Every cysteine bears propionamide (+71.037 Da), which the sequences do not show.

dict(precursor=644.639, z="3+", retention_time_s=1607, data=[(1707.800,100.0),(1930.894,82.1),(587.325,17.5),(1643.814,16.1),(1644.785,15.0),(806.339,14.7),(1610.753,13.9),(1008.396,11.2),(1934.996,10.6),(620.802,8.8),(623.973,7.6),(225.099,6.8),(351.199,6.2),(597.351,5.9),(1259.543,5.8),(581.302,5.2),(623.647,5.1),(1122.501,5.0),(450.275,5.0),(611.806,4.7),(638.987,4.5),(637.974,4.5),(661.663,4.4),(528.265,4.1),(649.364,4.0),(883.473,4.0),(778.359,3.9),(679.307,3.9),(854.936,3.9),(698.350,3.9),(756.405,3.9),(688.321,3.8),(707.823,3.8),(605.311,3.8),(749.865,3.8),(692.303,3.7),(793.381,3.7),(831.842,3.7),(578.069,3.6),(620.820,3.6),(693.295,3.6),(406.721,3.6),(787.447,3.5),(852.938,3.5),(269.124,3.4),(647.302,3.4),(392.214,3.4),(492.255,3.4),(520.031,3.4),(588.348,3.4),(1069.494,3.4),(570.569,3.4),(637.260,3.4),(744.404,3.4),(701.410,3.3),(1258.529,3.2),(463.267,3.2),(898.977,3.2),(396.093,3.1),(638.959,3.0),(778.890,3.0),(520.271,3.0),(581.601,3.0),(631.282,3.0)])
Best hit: SHPGPVVHISDNPM[Oxidation]DEGK, probability 90%
Formula: C81H126N24O29S
Calculated monoisotopic mass: 1930.8843 Da
Explained intensity: 39%
Source protein: Syntaxin-binding protein 5 (STXBP5, Q5T5C0)
Taxon: Homo sapiens
Ions assigned:
* 225.099 = b(2)
* 450.275 = internal-PGPVV
* 611.806 = b(12)-H2O++
* 620.802 = b(12)++
* 638.959 = prec-NH3+++
* 679.307 = y(12)++
* 692.303 = y(6)
* 806.339 = y(7)
* 1008.396 = y(9)
* 1258.529 = y(11)
* 1610.753 = y(15)
* 1643.814 = y(16)-CH4SO
* 1707.800 = y(16)

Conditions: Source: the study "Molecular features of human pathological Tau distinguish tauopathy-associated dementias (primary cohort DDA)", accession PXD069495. Sample from Homo sapiens. The sample: material: cerebral cortex; clinical group: Alzheimer disease; extract: sarkosyl-insoluble fraction. Digestion of the proteins employed trypsin. MS/MS acquired on timsTOF Pro.